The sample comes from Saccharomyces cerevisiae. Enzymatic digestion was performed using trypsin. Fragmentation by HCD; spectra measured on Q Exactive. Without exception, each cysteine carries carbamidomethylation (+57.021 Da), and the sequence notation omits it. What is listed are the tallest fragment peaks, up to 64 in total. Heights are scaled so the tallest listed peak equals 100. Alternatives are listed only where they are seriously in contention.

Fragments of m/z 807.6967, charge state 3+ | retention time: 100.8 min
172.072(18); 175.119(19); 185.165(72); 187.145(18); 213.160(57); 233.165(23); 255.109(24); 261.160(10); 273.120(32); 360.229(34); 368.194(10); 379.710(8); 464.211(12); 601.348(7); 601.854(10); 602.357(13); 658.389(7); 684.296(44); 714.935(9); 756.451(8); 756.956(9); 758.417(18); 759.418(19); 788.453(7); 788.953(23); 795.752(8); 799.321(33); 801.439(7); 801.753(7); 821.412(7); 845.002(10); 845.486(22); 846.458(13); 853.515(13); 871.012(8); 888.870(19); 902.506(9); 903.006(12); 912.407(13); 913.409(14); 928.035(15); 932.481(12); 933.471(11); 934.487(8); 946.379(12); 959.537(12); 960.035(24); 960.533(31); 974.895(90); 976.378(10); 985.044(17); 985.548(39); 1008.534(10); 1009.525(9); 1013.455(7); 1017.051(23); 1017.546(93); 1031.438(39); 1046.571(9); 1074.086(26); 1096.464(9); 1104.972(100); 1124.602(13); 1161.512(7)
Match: VIFLGDYAYGGETTIDGYSSDR, carrying a sodium ion in place of a proton (+21.982 Da) at an undetermined site
Posterior probability: 90%
Organism: Saccharomyces cerevisiae
Fragment matches:
175.119: y1
464.211: y4
684.296: y6
799.321: y7
912.407: y8
1013.455: y9
888.870: y16^2+
946.379: y17^2+
974.895: y18^2+
1031.438: y19^2+
1104.972: y20^2+
1161.512: y21^2+
213.160: b2
360.229: b3
273.120: y2-17
1096.464: y20-17^2+
185.165: a2
233.165: IF-28 internal
261.160: IF internal
913.409: y8 isotope